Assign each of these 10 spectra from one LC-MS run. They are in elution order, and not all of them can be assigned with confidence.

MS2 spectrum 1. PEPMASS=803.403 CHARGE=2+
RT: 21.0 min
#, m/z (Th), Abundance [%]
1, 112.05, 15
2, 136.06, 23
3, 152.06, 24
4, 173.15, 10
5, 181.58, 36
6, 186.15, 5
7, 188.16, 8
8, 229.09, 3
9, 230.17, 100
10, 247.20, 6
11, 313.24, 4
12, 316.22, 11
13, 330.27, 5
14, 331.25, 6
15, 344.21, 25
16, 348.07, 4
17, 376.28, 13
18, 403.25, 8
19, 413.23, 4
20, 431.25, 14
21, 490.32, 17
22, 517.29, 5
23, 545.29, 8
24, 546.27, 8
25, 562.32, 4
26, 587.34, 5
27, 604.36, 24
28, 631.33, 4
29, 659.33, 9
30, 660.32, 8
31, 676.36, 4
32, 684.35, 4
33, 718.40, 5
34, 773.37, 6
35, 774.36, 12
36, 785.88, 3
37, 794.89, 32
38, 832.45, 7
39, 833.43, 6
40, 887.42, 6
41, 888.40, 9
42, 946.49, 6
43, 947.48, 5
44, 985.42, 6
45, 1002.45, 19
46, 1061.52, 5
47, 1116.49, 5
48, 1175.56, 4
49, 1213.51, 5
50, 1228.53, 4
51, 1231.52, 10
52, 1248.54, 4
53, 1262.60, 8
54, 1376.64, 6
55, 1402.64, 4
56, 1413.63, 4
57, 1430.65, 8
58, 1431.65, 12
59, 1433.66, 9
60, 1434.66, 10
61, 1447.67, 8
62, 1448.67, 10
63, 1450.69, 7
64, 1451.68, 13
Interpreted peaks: 376.28: y1 +K(tmt); 490.32: y2 +N; 604.36: y3 +N; 718.40: y4 +N; 832.45: y5 +N; 946.49: y6 +N; 1175.56: y8 +DN; 1262.60: y9 +S; 344.21: b1 +(tmt)-N; 431.25: b2 +S; 546.27: b3 +D; 660.32: b4 +N; 774.36: b5 +N; 888.40: b6 +N; 1002.45: b7 +N; 1116.49: b8 +N; 587.34: y3-17; 413.23: b2-18; 985.42: b7-17; 1213.51: b9-17; 316.22: a1; 403.25: a2; 794.89: precursor-17^2; 230.17: tag ion
Peptide candidates:
1. (tmt)-NSDNNNNNNK(tmt) | near certain, 99%
Theoretical neutral mass: 1604.7909 Da
Cleavages seen: 9 of 9
Taxon: Plasmodium falciparum
Precursor neutral mass: 1604.791 Da

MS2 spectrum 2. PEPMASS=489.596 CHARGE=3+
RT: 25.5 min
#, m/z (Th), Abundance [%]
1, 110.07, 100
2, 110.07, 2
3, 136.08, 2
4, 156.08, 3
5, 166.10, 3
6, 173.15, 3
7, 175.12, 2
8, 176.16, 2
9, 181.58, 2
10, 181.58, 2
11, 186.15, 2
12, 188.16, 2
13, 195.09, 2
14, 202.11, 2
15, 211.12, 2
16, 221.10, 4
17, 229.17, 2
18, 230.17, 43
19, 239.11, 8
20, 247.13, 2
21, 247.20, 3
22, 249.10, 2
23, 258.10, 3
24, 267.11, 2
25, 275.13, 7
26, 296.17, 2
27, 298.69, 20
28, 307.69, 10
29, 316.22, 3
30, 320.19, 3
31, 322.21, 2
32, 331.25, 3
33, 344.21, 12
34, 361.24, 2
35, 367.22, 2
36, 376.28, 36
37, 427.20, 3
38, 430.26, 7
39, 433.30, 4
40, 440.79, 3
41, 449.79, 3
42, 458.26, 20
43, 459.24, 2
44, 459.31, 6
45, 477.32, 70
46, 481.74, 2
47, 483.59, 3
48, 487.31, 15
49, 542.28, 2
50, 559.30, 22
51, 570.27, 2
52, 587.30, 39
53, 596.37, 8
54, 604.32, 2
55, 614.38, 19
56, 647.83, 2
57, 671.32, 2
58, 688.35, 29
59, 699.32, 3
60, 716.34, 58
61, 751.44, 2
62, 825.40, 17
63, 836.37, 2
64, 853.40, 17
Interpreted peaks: no ion series assigned
Peptide candidates: no reliable match
Precursor neutral mass: 1465.766 Da

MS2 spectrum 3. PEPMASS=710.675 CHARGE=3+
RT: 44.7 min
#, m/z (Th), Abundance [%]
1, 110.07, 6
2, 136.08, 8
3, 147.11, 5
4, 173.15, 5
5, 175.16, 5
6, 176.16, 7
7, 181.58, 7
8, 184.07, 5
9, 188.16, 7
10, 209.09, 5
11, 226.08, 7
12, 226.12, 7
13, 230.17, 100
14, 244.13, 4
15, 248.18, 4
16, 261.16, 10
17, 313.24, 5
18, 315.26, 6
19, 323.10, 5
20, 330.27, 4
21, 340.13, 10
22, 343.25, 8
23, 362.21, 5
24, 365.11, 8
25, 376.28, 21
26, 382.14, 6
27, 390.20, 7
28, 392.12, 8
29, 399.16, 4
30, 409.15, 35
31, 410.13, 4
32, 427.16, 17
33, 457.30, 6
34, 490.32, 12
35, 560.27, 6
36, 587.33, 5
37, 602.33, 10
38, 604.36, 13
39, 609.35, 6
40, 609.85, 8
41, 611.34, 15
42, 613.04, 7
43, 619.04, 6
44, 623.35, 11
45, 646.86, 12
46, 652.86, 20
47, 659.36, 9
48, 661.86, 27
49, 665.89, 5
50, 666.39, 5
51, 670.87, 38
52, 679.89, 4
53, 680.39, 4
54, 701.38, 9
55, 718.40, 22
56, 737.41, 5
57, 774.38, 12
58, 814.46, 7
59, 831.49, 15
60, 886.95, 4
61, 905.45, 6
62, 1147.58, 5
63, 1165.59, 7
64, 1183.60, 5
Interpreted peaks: no ion series assigned
Peptide candidates: unassigned
Precursor neutral mass: 2129.003 Da

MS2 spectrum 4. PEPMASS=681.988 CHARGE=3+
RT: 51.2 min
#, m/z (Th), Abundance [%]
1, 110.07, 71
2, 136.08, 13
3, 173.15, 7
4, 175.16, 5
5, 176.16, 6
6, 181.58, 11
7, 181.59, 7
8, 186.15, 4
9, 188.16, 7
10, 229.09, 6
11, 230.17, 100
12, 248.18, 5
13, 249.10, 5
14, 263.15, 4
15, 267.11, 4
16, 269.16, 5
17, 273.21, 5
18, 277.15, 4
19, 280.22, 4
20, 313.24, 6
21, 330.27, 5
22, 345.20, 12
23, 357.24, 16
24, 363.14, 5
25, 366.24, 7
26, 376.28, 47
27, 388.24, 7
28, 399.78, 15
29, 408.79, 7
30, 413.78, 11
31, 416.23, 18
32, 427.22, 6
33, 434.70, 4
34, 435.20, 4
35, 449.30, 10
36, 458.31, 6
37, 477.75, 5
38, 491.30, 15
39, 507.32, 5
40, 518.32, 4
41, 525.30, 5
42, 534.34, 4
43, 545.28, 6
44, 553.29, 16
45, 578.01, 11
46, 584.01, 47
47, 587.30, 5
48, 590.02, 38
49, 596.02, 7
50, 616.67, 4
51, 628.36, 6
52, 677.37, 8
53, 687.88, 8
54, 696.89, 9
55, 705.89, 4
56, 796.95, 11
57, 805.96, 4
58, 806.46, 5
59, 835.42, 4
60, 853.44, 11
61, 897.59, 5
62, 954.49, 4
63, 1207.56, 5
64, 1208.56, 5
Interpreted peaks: no ion series assigned
Peptide candidates: not identified
Precursor neutral mass: 2042.942 Da

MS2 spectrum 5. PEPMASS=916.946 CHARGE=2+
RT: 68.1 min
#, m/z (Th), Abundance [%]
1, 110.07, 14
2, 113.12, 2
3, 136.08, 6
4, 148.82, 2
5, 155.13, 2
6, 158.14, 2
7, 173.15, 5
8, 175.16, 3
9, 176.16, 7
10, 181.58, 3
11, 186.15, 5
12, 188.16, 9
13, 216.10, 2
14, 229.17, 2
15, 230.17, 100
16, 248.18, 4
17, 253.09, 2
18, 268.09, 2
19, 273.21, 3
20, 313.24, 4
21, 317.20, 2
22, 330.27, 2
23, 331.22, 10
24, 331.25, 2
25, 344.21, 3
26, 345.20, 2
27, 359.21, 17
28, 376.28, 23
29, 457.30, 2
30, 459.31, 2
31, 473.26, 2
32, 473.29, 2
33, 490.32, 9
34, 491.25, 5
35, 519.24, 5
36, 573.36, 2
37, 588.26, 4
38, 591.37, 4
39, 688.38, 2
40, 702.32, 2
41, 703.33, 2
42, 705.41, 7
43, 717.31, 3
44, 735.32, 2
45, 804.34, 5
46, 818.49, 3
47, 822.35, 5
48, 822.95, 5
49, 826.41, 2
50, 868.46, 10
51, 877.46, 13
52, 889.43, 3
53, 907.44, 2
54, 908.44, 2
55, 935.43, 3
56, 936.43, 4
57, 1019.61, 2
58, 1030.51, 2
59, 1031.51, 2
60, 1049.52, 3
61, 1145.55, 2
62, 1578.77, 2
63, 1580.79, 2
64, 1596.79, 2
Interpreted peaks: 376.28: y1 +K(tmt); 490.32: y2 +N; 591.37: y3 +T; 705.41: y4 +N; 818.49: y5 +I; 359.21: b1 +(tmt)-E; 519.24: b2 +C(cam); 735.32: b4 +SE; 473.29: y2-17; 573.36: y3-18; 688.38: y4-17; 588.26: b3-18; 717.31: b4-18; 804.34: b5-98; 1030.51: b7-98; 331.22: a1; 491.25: a2; 908.44: precursor-17^2; 230.17: tag ion; 1031.51: b7-98 M+1
Peptide candidates:
1. (tmt)-EC(cam)SES(ph)LINTNK(tmt) | very likely, 95%
Theoretical neutral mass: 1831.8793 Da
Cleavages seen: 8 of 10
Taxon: Plasmodium falciparum
Precursor neutral mass: 1831.877 Da

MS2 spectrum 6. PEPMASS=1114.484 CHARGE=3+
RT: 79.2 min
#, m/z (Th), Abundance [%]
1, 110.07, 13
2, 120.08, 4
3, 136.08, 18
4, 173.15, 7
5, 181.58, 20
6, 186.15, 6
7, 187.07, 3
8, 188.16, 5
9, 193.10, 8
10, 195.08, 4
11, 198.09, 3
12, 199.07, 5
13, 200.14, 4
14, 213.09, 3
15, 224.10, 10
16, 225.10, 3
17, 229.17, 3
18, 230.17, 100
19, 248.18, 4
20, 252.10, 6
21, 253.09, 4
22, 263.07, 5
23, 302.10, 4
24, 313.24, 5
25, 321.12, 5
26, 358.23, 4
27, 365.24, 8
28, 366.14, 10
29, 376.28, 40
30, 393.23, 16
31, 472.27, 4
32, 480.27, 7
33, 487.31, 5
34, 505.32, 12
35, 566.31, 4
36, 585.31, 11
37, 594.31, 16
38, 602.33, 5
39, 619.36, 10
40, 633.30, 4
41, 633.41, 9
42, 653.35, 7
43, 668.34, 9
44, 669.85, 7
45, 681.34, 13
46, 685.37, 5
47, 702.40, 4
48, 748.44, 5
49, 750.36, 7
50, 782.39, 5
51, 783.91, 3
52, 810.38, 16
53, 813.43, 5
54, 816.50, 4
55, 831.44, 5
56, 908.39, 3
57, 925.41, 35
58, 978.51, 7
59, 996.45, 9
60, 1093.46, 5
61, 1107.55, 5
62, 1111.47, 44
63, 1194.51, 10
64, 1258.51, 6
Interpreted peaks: no ion series assigned
Peptide candidates: no confident match
Precursor neutral mass: 3340.430 Da

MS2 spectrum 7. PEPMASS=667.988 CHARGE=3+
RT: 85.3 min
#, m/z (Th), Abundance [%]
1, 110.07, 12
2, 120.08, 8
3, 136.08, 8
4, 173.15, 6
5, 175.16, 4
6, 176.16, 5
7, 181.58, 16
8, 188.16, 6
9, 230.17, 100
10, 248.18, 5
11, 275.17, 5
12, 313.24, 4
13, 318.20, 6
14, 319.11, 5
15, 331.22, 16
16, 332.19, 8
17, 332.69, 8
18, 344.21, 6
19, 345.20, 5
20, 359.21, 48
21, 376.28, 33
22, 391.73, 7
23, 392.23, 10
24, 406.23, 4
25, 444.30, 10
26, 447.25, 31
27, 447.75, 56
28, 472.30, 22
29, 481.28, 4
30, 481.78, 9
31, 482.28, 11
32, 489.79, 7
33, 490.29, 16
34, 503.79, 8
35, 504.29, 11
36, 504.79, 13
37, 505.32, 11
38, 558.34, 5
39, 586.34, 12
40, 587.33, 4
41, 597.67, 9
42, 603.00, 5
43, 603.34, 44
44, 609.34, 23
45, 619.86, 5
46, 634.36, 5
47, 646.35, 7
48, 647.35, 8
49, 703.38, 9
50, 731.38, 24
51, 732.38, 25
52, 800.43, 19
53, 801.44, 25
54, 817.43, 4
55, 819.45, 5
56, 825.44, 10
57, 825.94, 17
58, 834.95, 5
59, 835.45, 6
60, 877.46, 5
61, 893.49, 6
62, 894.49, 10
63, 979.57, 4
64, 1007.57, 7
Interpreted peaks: 376.28: y1 +K(tmt); 505.32: y2 +E; 634.36: y3 +E; 275.17: b2^2 +(tmt)-YR; 332.19: b3^2 +N; 703.38: y4-98; 800.43: y5-98; 646.35: b3-17; 893.49: b5-98; 447.25: b5-98^2; 503.79: b6-98^2; 120.08: imm. F; 136.08: imm. Y; 230.17: tag ion
Peptide candidates:
1. (tmt)-YRNFT(ph)LPS(ph)EEK(tmt) | near certain, 98%
Theoretical neutral mass: 2000.9416 Da
Cleavages seen: 5 of 10
Taxon: Plasmodium falciparum
Precursor neutral mass: 2000.942 Da

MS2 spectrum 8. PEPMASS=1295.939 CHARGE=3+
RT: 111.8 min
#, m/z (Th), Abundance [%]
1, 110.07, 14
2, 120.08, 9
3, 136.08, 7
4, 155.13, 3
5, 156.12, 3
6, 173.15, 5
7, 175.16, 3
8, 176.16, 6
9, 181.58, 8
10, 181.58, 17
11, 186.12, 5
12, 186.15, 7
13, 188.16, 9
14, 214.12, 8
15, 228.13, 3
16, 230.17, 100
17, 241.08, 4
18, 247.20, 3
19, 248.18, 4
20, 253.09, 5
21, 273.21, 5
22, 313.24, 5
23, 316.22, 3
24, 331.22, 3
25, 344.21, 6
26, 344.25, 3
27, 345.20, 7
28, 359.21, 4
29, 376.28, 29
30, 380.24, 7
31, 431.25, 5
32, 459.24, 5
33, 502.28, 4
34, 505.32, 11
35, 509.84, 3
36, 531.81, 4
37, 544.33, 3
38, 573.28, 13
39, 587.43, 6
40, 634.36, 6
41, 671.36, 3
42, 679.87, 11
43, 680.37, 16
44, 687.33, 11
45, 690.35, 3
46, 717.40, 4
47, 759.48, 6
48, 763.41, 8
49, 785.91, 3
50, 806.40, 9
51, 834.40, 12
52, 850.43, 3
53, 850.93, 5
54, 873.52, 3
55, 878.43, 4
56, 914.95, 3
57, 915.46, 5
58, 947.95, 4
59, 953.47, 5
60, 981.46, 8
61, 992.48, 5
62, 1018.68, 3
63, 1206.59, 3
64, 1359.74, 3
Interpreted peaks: no ion series assigned
Peptide candidates: not identified
Precursor neutral mass: 3884.795 Da

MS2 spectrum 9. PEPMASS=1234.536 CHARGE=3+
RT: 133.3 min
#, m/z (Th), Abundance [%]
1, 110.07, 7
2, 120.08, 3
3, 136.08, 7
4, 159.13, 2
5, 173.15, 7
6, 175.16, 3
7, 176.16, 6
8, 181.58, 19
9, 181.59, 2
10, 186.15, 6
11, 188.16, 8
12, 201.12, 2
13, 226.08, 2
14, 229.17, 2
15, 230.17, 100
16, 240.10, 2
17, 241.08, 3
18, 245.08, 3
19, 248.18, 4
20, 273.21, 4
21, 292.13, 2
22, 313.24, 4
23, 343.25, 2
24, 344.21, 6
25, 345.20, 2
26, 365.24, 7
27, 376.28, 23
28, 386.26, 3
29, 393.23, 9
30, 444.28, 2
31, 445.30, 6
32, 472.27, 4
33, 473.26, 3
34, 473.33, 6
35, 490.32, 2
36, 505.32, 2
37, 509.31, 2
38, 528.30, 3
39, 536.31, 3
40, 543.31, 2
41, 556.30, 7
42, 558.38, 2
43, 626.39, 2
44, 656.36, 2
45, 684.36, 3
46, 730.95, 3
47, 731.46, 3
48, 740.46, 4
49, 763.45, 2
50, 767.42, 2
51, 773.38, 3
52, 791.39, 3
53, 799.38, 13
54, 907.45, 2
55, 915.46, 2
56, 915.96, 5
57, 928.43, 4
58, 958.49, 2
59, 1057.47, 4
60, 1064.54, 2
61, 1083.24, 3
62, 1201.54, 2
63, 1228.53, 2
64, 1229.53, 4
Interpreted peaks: no ion series assigned
Peptide candidates: no peptide assigned
Precursor neutral mass: 3700.586 Da

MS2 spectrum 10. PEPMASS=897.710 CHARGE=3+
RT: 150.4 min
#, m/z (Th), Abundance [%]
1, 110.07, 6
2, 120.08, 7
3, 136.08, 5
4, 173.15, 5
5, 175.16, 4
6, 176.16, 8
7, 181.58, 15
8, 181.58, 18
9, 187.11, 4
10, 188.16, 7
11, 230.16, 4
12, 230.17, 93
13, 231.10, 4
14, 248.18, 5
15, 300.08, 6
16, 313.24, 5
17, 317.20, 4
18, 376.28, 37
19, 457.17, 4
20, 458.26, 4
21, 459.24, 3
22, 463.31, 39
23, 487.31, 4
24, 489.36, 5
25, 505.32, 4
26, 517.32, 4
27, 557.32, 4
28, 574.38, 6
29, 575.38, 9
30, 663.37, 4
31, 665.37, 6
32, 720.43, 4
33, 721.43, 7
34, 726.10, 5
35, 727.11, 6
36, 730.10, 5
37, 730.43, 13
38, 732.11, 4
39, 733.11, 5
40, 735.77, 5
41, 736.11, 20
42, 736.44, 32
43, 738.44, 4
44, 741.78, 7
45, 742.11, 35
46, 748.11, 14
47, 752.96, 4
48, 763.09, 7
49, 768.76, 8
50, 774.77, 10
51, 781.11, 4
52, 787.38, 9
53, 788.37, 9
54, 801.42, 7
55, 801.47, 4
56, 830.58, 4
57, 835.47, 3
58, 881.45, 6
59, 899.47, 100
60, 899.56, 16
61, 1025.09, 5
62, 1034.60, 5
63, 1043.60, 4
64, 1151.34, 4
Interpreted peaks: no ion series assigned
Peptide candidates: unassigned
Precursor neutral mass: 2690.108 Da

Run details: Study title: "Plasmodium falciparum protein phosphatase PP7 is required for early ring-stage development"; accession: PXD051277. Organism: Plasmodium falciparum 3D7. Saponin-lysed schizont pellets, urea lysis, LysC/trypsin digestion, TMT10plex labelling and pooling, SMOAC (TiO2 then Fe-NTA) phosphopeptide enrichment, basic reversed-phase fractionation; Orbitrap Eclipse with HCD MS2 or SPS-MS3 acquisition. Enzyme: trypsin. Peptides were fragmented with HCD and the spectra were recorded on Orbitrap Eclipse.